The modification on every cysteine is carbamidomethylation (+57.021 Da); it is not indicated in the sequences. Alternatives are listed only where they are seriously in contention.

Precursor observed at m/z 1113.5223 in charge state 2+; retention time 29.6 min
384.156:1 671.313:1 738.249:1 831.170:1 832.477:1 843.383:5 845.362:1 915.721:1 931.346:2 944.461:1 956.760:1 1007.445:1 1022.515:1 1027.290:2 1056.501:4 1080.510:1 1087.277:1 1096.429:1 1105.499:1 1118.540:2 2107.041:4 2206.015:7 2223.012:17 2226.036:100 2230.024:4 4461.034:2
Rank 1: DGDGNAQTGDVDLHGSSNVLVR [0.60]
Precursor neutral mass: 2225.030 Da
Assigned peaks:
384.156 1 unknown
671.313 1 unknown
738.249 1 unknown
831.170 1 unknown
832.477 1 unknown
843.383 5 unknown
845.362 1 unknown
915.721 1 unknown
931.346 2 b10
944.461 1 unknown
956.760 1 unknown
1007.445 1 unknown
1022.515 1 unknown
1027.290 2 unknown
1056.501 4 unknown
1080.510 1 unknown
1087.277 1 unknown
1096.429 1 unknown
1105.499 1 unknown
1118.540 2 unknown
2107.041 4 unknown
2206.015 7 unknown
2223.012 17 unknown
2226.036 100 precursor
2230.024 4 unknown
4461.034 2 unknown

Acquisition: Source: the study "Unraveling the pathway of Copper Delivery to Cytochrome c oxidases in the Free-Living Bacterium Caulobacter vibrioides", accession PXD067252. Organism(s): Caulobacter vibrioides NA1000. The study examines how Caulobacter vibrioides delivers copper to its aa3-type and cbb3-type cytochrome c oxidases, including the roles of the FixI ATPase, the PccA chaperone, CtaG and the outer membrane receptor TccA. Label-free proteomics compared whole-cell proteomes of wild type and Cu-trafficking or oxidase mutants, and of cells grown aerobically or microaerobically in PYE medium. Conditions of this sample: strain: NA1000; material: whole cells. The protease used was trypsin. Instrument used: timsTOF Pro.